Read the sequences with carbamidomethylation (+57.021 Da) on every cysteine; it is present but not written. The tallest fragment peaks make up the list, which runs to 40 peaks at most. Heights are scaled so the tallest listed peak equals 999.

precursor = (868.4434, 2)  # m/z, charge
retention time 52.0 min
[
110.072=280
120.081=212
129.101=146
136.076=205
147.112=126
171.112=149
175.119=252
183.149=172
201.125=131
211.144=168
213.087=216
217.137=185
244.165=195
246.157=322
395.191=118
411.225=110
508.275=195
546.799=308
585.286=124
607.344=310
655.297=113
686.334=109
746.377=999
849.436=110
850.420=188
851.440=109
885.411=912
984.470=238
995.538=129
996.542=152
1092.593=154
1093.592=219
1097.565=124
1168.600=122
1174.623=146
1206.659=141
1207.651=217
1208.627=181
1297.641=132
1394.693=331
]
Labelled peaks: 136.076 (immonium Y) | 175.119 (y_1) | 183.149 (LP-CO internal) | 211.144 (LP internal) | 217.137 (a_2) | 246.157 (y_2) | 395.191 (PPEA internal) | 411.225 (PEAL internal) | 508.275 (PPEAL internal) | 607.344 (PPEALV internal) | 746.377 (y_13^2) | 885.411 (y_7) | 984.470 (y_8) | 1097.565 (y_9) | 1168.600 (y_10) | 1297.641 (y_11) | 1394.693 (y_12)
Sequences that fit:
  MLPPEALVPYYTDAR (99%)
Elemental formula: C80H122N18O23S; Error: +4.1 ppm; Explained intensity: 56%; Cleavages seen: 9 of 14; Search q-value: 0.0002; Observed mass: 1734.872 Da; Residues whose order the peaks leave open: M1-L2, P9-D13

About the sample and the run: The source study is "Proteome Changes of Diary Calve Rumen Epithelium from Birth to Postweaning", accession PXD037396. Sample species: Bos taurus. Recorded for this sample: strain: Holstein; material: rumen epithelium. The protein sample was treated with trypsin for digestion. Instrument: Q Exactive HF; fragmentation: HCD.